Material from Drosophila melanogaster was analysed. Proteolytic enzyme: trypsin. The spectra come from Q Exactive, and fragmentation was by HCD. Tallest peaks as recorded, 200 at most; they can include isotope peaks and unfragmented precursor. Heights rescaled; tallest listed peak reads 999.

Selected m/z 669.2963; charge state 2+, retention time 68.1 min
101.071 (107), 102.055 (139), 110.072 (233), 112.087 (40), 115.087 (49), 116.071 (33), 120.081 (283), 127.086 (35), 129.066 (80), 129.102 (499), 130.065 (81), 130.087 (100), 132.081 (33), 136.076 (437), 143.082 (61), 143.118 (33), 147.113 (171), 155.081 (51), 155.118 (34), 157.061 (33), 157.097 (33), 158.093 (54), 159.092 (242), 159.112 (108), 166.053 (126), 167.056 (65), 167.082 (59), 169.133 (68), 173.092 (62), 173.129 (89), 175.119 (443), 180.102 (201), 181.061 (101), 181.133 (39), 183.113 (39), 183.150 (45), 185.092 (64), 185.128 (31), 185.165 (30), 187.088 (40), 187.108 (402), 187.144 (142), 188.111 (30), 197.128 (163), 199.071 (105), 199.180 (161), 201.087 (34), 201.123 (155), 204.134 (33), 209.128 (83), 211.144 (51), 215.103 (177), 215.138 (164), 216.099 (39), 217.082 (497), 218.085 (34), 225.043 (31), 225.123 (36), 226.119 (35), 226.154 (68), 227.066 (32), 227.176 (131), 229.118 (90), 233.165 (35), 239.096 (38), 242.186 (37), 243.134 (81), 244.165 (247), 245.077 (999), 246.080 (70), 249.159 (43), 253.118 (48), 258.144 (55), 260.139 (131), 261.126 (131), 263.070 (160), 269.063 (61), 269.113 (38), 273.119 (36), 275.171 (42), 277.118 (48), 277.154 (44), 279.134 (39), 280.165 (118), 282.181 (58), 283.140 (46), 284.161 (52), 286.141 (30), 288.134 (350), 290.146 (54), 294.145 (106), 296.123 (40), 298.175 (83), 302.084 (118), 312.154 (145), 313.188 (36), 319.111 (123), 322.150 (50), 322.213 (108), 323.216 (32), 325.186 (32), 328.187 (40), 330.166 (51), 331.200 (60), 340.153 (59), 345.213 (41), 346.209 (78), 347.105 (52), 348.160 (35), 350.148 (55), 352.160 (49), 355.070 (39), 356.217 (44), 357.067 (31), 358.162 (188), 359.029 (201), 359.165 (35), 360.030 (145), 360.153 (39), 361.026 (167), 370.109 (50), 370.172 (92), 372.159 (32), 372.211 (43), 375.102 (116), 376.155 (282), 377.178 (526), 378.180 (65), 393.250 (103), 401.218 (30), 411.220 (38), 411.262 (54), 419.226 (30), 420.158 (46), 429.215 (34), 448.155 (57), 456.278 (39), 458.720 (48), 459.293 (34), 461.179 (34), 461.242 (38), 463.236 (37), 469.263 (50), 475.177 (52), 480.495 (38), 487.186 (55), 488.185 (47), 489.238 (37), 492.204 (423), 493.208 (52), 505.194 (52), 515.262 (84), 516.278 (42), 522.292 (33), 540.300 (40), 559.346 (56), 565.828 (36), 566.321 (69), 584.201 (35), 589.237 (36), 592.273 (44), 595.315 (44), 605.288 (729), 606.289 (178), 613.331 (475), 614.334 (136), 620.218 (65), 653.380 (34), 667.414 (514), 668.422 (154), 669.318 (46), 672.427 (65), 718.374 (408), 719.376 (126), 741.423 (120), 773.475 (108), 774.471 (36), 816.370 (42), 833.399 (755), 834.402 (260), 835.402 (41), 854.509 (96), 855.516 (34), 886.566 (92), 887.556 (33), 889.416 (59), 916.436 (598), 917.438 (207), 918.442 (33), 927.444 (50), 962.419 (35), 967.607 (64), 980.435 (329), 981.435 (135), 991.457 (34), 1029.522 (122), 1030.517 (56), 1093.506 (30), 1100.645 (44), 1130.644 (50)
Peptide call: DEIM[Oxidation]DIIDSDR
Estimated probability: 0.99
PTMs: oxidation on M4
Chemical formula: C53H88N14O24S
Mass error: -2.7 ppm
Intensity explained: 39%
Cleavages seen: 9 of 10
Neutral mass: 1336.578 Da
Fragment annotation:
m/z 102.055: imm(E)
m/z 112.087: imm(R-NH3)
m/z 158.093: y1-NH3+
m/z 175.119: y1+
m/z 217.082: a2+
m/z 218.085: a2+ isotope
m/z 227.066: b2-H2O+
m/z 245.077: b2+
m/z 246.080: b2+ isotope
m/z 273.119: y2-NH3+
m/z 290.146: y2+
m/z 294.145: y5-H2O++
m/z 330.166: a3+
m/z 340.153: b3-H2O+
m/z 358.162: b3+
m/z 359.165: y3-H2O+
m/z 360.153: y3-NH3+
m/z 376.155: int IM[Oxidation]D
m/z 377.178: y3+
m/z 378.180: y3+ isotope
m/z 475.177: y4-NH3+
m/z 487.186: b4-H2O+
m/z 489.238: int IM[Oxidation]DI
m/z 492.204: y4+
m/z 493.208: y4+ isotope
m/z 505.194: b4+
m/z 605.288: y5+
m/z 606.289: y5+ isotope
m/z 620.218: b5+
m/z 718.374: y6+
m/z 719.376: y6+ isotope
m/z 816.370: y7-NH3+
m/z 833.399: y7+
m/z 834.402: y7+ isotope
m/z 835.402: y7+ 2nd isotope
m/z 916.436: y8-CH4SO+
m/z 917.438: y8-CH4SO+ isotope
m/z 918.442: y8-CH4SO+ 2nd isotope
m/z 962.419: y8-H2O+
m/z 980.435: y8+
m/z 981.435: y8+ isotope
m/z 1029.522: y9-CH4SO+
m/z 1030.517: y9-CH4SO+ isotope